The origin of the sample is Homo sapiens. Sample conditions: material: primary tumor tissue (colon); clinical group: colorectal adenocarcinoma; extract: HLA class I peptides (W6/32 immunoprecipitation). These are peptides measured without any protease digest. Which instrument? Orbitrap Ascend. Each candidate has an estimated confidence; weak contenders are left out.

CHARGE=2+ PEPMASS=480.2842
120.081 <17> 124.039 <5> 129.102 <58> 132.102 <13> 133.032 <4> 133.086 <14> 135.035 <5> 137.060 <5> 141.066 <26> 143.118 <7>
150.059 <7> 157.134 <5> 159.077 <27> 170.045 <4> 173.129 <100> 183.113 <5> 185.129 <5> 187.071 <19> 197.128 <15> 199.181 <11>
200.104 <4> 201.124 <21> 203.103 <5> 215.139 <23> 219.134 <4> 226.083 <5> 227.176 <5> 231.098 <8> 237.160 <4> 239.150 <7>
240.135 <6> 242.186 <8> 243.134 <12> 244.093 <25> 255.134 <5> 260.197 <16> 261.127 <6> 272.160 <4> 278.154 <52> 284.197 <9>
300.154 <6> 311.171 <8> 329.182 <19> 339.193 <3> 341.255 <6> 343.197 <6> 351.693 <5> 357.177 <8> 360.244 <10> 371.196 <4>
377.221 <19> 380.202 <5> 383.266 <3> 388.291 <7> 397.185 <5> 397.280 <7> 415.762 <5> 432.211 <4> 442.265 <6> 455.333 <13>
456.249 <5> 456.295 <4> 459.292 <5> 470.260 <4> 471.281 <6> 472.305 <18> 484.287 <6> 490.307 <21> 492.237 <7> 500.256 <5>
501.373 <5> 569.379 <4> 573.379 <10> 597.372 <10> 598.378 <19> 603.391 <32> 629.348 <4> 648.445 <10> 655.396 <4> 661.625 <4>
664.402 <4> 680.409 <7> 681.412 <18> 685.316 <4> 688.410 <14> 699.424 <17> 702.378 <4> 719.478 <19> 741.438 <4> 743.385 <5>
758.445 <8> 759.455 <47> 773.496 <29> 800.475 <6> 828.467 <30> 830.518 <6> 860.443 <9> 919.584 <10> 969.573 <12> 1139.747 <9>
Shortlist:
#1 GEGLIIVKM [near certain, 99%]
Modifications: none | Monoisotopic mass: 958.5521 Da | Precursor mass error: +1.8 ppm | Matched intensity: 27% | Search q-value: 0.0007 | Organism: Homo sapiens | Precursor neutral mass: 958.554 Da
Interpreted peaks: 150.059 [y1], 159.077 [a2], 187.071 [b2], 226.083 [b3-H2O], 244.093 [b3], 261.127 [y2-NH3], 278.154 [y2], 284.197 [internal GLI], 300.154 [internal EGL], 329.182 [a4], 341.255 [internal IVK], 357.177 [b4], 377.221 [y3], 397.280 [internal GLII], 442.265 [a5], 470.260 [b5], 471.281 [p-H2O^2], 490.307 [y4], 603.391 [y5], 664.402 [b7-H2O], 773.496 [y7]